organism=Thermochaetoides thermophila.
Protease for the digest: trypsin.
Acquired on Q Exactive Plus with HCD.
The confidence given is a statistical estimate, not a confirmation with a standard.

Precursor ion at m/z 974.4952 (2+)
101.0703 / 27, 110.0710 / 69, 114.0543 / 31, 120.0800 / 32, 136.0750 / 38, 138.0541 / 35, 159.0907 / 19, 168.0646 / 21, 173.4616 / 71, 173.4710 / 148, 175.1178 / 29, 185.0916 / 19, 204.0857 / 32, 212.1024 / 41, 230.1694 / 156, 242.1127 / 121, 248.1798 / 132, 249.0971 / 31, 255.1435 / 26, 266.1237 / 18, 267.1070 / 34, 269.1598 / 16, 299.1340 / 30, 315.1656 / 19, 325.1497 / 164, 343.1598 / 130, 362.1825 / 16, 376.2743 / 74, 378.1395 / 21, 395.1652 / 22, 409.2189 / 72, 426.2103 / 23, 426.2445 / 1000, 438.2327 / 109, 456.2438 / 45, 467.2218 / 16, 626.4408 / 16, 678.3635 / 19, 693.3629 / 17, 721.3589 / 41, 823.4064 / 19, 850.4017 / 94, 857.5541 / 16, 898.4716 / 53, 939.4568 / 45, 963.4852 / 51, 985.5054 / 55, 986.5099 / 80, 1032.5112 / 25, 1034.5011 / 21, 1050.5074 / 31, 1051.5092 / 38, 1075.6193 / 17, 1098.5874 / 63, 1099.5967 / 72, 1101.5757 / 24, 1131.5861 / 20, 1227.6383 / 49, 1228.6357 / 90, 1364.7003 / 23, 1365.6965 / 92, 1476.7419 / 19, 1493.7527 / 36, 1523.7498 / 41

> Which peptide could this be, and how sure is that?
(+42.01)-AQTIQHEISPFLDPGPR (very strong)

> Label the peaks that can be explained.
101.0703 -> Imm-Q, 110.0710 -> Imm-H, 114.0543 -> b1, 120.0800 -> Imm-F, 175.1178 -> y1, 185.0916 -> internal SP, 242.1127 -> b2, 249.0971 -> internal HE-H2O, 255.1435 -> y2-NH3, 266.1237 -> internal QH, 267.1070 -> internal HE, 315.1656 -> a3, 325.1497 -> b3-H2O, 343.1598 -> b3, 395.1652 -> internal QHE, 409.2189 -> y4-NH3, 426.2445 -> y4, 438.2327 -> b4-H2O, 456.2438 -> b4, 467.2218 -> internal HEIS, 693.3629 -> a6, 721.3589 -> b6, 850.4017 -> b7, 898.4716 -> y8, 963.4852 -> b8, 985.5054 -> y9, 1032.5112 -> b9-H2O, 1050.5074 -> b9, 1051.5092 -> b9 iso1, 1098.5874 -> y10, 1099.5967 -> y10 iso1, 1227.6383 -> y11, 1364.7003 -> y12

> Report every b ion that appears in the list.
b1, b2, b3, b4, b6, b7, b8 and b9.